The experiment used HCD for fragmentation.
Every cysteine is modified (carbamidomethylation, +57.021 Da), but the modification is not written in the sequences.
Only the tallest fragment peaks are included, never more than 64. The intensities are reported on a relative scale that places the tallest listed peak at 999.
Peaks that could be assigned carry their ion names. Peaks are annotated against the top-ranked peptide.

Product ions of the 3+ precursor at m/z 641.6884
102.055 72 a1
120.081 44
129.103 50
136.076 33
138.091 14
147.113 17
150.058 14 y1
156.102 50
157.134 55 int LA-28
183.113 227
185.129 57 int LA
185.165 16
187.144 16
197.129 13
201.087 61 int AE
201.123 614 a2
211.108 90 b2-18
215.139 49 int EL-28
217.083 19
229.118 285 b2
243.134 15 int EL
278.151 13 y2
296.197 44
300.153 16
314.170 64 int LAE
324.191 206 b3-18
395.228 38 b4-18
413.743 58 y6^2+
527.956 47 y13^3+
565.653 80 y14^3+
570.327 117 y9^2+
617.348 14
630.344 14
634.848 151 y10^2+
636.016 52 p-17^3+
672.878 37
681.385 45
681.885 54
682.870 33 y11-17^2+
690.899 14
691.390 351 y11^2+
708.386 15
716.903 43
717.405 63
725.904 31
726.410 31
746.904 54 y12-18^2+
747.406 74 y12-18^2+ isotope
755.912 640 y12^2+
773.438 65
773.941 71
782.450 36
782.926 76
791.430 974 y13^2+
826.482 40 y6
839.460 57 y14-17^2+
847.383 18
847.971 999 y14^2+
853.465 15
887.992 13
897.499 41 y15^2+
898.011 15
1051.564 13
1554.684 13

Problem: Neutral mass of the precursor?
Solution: In daltons, 1922.043, from (m/z − 1.00728) × 3.

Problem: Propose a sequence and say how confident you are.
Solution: EVLAELEALERRVHKM
Match probability: 99%
Lower-ranked matches: none in contention